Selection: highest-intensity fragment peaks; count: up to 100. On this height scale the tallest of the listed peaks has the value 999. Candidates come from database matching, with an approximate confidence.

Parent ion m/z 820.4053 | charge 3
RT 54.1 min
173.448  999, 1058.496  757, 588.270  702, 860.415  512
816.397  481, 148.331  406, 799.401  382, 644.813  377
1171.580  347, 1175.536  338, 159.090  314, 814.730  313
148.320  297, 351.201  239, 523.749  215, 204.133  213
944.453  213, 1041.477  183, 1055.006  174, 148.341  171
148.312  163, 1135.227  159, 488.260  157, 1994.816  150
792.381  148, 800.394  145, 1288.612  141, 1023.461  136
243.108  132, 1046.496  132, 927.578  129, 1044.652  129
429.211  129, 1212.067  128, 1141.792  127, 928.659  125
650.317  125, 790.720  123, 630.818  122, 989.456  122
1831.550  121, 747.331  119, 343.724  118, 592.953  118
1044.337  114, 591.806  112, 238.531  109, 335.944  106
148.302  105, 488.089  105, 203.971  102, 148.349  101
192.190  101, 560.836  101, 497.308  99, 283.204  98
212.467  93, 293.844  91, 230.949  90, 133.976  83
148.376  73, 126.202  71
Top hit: M(ox)GGKEDLIWELLNQAQEHFGK, probability 99%
Molecular formula: C109H167N29O34S | Bond coverage: 11 of 20 | Protein: Serotransferrin (TF, P02787) | Protein positions: 275-295 | Taxon: Homo sapiens | Residues the ladder does not order: M1-L7, A15-E17, G20-K21
Peaks accounted for:
204.133 y2
351.201 y3
488.260 y4
816.397 y7
944.453 y8
1058.496 y9
1171.580 y10
800.394 y13 2+
747.331 b7
860.415 b8
1046.496 b9
523.749 b9 2+
1175.536 b10
588.270 b10 2+
1288.612 b11
644.813 b11 2+
1055.006 b18 2+
1041.477 y9-NH3
814.730 precursor-NH3 3+
243.108 NQ internal
429.211 IWE internal
159.090 imm. W

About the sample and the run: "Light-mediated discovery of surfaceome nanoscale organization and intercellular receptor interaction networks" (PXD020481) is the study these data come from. Conditions of this sample: organism: Homo sapiens; material: purified holo-transferrin coupled to thiorhodamine singlet oxygen generator; biocytin-hydrazide: none; method: nanoLC reversed phase C18, Orbitrap Fusion Lumos, data-dependent acquisition. Enzymatic digestion was performed using trypsin. The experiment used HCD for fragmentation.